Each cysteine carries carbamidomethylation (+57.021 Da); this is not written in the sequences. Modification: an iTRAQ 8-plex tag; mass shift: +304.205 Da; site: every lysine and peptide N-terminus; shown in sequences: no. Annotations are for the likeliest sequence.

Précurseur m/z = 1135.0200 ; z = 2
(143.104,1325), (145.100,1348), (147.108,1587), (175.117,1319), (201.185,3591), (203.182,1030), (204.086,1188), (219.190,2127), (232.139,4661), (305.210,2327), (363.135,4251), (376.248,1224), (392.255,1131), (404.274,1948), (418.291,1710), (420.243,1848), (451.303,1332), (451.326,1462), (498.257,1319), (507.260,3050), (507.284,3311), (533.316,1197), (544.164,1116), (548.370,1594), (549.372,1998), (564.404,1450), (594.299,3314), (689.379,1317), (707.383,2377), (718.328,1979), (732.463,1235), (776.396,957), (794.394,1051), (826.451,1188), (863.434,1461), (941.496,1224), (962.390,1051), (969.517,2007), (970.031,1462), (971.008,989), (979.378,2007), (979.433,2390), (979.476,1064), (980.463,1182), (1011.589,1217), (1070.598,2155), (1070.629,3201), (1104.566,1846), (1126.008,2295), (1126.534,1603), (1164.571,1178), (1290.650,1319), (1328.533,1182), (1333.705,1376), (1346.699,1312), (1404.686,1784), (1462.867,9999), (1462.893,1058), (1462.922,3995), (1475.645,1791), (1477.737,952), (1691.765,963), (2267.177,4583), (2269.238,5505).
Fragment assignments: 175.117: y1 +R, 232.139: y2 +G, 979.433: y8, 1328.533: y11 +SFD, 1475.645: y12 +F, 594.299: b3 +SDS, 707.383: b4 +L, 941.496: b6 +SF, 1404.686: b10, 962.390: y8-NH3, 689.379: b4-H2O, 776.396: b5-H2O, 1126.008: precursor-H2O^2, 305.210: tag ion
Matches: {"SDSLSFSFDNFNQEDGR": "99%"}
Calculated monoisotopic mass: 2268.0238 Da
Precursor error: +0.7 ppm
Explained intensity: 22%
Backbone bonds with an ion: 8 of 16
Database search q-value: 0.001
Specificity: one end was not made by the enzyme
Order not fixed by the main ion series: S1-S3, S7-D9, F11-D15

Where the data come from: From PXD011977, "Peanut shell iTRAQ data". Organism: Arachis hypogaea. Peptides were produced with trypsin as the protease. Instrument of acquisition: TripleTOF 5600.